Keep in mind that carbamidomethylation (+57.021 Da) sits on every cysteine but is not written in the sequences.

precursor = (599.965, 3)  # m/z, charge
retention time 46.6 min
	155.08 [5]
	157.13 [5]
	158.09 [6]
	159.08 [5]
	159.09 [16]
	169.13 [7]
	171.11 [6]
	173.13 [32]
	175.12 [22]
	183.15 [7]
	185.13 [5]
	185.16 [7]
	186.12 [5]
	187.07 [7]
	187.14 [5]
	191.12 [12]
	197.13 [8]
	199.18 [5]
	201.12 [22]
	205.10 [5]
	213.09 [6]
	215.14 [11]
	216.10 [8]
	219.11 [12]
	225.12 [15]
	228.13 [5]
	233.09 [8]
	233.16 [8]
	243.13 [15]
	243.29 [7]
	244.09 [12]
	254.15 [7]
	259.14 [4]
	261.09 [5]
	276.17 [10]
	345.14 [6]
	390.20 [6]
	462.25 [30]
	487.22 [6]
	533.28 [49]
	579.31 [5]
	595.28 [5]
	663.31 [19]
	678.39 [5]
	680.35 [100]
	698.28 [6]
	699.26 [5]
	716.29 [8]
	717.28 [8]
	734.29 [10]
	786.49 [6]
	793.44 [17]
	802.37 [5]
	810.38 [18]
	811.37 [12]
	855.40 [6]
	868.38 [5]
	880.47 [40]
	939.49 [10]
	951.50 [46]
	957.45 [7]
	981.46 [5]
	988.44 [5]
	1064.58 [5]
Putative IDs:
#1 GGETSTNSIASIFAWTR, probability 99%
Modified residues: none | Molecular formula: C78H120N22O27 | Theoretical neutral mass: 1796.8693 Da | Matched intensity: 62% | Measured neutral mass: 1796.873 Da | Order taken from the database: G1-E3, S5-S8
Ions assigned: 175.12 -> y1; 276.17 -> y2; 462.25 -> y3; 533.28 -> y4; 680.35 -> y5; 793.44 -> y6; 880.47 -> y7; 951.50 -> y8; 244.09 -> b3; 345.14 -> b4; 734.29 -> b8; 158.09 -> y1-NH3; 259.14 -> y2-NH3; 716.29 -> b8-H2O; 216.10 -> a3; 157.13 -> int. IA-CO; 159.08 -> int. AS; 173.13 -> int. SI-CO; 185.13 -> int. IA; 187.07 -> int. GE; 191.12 -> int. FA-CO; 201.12 -> int. SI; 219.11 -> int. FA; 159.09 -> immonium W

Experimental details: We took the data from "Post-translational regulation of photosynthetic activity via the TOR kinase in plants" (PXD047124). The analysed material came from Nicotiana benthamiana. Recorded for this sample: material: leaf; treatment: biotin labelling; time: 2 h; extract: streptavidin enrichment of biotinylated proteins. The digest was prepared with trypsin. The measurements used Q Exactive as the mass spectrometer and HCD for fragmentation.